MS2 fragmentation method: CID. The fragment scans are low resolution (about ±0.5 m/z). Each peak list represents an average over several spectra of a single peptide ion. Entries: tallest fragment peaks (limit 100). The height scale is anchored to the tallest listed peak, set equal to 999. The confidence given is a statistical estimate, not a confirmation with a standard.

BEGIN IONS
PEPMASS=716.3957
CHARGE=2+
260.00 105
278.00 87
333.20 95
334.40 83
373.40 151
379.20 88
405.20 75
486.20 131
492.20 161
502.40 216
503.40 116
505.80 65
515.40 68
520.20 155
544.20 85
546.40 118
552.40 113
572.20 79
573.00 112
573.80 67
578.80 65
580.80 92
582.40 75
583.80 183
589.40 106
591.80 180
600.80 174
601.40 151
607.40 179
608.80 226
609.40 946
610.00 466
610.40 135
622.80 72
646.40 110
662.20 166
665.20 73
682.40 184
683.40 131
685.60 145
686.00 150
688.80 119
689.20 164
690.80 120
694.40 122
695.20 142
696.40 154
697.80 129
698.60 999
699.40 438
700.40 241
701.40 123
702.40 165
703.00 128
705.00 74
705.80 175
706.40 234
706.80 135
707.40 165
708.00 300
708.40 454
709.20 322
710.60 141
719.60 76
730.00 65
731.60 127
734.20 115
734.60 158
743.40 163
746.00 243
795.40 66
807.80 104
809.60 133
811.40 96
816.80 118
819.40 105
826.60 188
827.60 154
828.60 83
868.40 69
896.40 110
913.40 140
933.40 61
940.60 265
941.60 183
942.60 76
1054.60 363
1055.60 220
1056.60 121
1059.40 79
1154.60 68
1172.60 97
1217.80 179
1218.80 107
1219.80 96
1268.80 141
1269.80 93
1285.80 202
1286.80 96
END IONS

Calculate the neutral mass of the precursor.
Applying (m/z − 1.00728) × 2 yields 1430.777 Da.

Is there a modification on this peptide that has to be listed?
No.

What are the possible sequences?
TLYNNQPVELLK 99%

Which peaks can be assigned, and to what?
{"698.60": "y6", "609.40": "y10^2", "699.40": "y6 isotope", "1054.60": "y9", "940.60": "y8", "1055.60": "y9 isotope", "502.40": "y4", "1285.80": "b11", "826.60": "y7", "941.60": "y8 isotope", "1217.80": "y10", "492.20": "b4", "373.40": "y3", "601.40": "y5", "809.60": "y7-NH3", "1218.80": "y10 isotope", "589.40": "b5-NH3", "1172.60": "b10", "1286.80": "b11 isotope", "1154.60": "b10-H2O"}

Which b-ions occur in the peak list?
b4, b10 and b11.

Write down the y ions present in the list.
y3, y4, y5, y6, y7, y8, y9 and y10.

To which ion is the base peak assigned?
What appears at m/z 698.60 is y6, namely the last 6 residues (PVELLK), charge 1+.

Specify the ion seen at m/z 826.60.
At m/z 826.60 the ion is y7, which denotes the last 7 residues (QPVELLK), charge 1+.